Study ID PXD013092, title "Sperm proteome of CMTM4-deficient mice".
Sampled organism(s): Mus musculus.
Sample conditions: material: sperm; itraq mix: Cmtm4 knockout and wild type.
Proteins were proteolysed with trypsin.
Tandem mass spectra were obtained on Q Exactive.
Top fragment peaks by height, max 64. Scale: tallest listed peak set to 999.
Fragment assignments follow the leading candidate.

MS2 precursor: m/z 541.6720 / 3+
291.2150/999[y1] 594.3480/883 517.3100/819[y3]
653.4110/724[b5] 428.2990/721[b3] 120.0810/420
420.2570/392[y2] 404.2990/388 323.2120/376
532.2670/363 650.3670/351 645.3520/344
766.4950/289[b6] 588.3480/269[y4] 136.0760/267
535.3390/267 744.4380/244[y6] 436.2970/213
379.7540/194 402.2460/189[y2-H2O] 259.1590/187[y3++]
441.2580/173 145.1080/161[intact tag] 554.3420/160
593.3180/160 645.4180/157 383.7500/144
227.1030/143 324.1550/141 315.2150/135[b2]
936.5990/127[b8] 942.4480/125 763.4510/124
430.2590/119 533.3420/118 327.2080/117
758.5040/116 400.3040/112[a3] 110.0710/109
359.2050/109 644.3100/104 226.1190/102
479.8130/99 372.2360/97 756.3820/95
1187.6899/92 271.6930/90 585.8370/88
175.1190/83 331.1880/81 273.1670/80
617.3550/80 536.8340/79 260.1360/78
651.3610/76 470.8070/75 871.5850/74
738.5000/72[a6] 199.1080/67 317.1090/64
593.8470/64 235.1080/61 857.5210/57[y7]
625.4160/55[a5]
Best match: [iTRAQ4plex]-GLIPQLIGVAPEK[iTRAQ4plex]
How sure: 50%
Runners-up: [iTRAQ4plex]-GLLPQLLGVAPEK[iTRAQ4plex] - 50%